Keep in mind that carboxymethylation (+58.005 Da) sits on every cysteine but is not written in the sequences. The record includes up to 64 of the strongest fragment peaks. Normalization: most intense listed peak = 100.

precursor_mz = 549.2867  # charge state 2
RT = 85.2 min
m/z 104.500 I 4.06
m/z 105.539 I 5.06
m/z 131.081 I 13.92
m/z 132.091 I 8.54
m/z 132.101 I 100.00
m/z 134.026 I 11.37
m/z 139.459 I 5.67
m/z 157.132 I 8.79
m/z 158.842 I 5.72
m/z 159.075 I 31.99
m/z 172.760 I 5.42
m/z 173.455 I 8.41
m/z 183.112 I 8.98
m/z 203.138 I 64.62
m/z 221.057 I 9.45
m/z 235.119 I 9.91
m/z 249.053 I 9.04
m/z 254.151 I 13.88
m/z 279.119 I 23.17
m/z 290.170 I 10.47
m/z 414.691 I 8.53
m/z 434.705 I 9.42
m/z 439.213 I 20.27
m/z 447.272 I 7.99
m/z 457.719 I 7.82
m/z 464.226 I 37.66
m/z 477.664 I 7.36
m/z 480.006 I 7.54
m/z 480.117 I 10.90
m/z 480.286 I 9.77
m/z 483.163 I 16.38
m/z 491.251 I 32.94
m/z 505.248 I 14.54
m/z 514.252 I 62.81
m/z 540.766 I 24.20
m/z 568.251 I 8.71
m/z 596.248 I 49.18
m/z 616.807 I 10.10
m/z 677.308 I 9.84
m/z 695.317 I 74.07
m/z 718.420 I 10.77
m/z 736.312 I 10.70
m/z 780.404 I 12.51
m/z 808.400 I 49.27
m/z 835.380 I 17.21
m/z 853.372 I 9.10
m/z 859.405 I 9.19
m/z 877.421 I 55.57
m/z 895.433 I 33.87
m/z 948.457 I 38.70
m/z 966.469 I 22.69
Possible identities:
  CSPHLVLSAL - 99%
PTMs: only the fixed ones; Formula: C48H80N12O15S; Calculated mass: 1096.5587 Da; Precursor error: +0.2 ppm; Bond coverage: 7 of 9; Protein's organism: Homo sapiens; Residues the ladder does not order: C1-S2, P3-H4
Identified fragments: y1 = 132.101 | b6 = 695.317 | y2 = 203.138 | b8-H2O = 877.421 | b7 = 808.400 | b5 = 596.248 | b9-H2O = 948.457 | b8 = 895.433 | internal SA = 159.075 | b9 = 966.469 | b8-H2O^2 = 439.213 | b4 = 483.163 | internal SA-CO = 131.081 | a7 = 780.404 | a1 = 134.026 | y3 = 290.170 | internal PH = 235.119 | b6-H2O = 677.308 | a2 = 221.057 | b2 = 249.053 | a5 = 568.251 | internal PHLV = 447.272

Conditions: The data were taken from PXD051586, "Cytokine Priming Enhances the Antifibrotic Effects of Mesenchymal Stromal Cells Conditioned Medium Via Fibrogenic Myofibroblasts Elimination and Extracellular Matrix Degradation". The sample under study is from Homo sapiens. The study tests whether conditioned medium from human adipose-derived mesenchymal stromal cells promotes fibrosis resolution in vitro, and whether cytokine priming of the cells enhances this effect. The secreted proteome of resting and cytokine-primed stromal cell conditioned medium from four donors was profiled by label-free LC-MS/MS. Sample conditions: strain: adipose-derived mesenchymal stromal cells; material: conditioned medium; treatment: none (resting); extract: proteins retained on 3 kDa filter. Protease: trypsin. The mass spectrometer used for acquisition was Orbitrap Fusion.